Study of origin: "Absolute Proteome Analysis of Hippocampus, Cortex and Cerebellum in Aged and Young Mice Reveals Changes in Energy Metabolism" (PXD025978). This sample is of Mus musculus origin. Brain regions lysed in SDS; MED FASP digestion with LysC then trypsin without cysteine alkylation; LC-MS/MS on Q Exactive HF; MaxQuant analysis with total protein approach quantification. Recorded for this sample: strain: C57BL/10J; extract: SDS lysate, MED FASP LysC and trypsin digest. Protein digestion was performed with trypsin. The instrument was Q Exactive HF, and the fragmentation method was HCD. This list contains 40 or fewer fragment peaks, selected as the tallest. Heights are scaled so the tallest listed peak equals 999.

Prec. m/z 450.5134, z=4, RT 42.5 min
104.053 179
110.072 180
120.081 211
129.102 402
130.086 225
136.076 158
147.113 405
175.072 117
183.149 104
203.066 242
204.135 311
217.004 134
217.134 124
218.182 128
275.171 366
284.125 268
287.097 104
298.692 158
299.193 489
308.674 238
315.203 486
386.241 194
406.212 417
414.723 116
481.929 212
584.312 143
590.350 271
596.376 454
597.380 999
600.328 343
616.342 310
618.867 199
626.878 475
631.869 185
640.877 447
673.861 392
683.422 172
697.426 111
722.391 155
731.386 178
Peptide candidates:
#1 VLRPLRTQTGGTIMAGK [strong]
Modified residues: none
Explained intensity: 30%
Species: Mus musculus
Neutral mass: 1798.024 Da
Order not shown by the fragments: V1-G11
Assignments: y1 147.113, y2 204.135, y3 275.171, y4 406.212, b11(2+) 590.350, b12(2+) 640.877, y1-18 129.102, y1-17 130.086, b12-18(2+) 631.869, M immonium 104.053